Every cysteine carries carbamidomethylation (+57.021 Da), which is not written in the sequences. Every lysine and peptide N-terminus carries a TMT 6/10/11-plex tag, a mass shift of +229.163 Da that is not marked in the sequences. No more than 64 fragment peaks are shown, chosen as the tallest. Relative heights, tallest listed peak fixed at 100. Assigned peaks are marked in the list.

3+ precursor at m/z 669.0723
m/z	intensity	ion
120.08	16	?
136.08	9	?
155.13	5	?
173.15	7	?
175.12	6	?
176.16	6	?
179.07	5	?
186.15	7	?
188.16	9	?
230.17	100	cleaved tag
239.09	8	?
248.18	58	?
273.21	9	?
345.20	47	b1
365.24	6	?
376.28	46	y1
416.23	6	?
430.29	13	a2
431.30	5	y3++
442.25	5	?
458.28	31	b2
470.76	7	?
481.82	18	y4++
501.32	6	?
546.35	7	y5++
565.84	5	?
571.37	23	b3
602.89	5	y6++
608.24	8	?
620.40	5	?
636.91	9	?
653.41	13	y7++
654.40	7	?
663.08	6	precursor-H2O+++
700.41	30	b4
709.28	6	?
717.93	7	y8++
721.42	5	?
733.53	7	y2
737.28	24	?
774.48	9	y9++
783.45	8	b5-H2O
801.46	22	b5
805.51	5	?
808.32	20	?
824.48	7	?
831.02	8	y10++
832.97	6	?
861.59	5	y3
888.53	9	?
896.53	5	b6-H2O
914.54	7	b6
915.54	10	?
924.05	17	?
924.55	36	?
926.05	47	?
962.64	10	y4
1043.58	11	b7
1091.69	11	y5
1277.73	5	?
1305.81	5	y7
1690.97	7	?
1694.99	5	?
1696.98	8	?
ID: DLLETIETQKK, probability 90%
Elemental formula: C81[13C]12H160N17[15N]3O27 | Intensity explained: 52% | Backbone bonds with an ion: 10 of 10 | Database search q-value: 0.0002 | Source protein: GRIP and coiled-coil domain-containing protein 1 (GCC1, Q96CN9) | Position in protein: 16-26 | Measured neutral mass: 2004.195 Da

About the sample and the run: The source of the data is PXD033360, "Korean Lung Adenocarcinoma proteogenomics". In terms of species, the sample is from Homo sapiens. Sample details: material: lung tissue; clinical group: never-smoker lung adenocarcinoma without EGFR or ALK alteration; extract: tryptic peptides, high-pH reversed-phase fraction, global proteome; fraction: 1. Cleaved with trypsin. Tandem mass spectra were obtained on Q Exactive by means of HCD fragmentation.